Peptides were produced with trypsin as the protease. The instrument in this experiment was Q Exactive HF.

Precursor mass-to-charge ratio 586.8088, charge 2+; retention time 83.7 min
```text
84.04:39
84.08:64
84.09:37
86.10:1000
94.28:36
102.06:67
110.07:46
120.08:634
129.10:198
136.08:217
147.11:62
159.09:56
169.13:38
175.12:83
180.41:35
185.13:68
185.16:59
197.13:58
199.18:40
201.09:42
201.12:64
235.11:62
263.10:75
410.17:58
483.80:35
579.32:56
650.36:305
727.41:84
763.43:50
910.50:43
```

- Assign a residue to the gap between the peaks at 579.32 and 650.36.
  The gap equals 71.04 and corresponds to alanine (A), which has a residue mass of 71.04.

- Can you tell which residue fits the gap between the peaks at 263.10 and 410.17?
  Measured gap 147.07 versus residue mass 147.07: a match to phenylalanine (F).

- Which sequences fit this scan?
  FDFIAASFVR, probability 99%

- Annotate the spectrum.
  86.10 → Imm-L/I
120.08 → Imm-F
175.12 → y_1
185.13 → internal IA
235.11 → a_2
263.10 → b_2
410.17 → b_3
579.32 → y_5
650.36 → y_6
763.43 → y_7
910.50 → y_8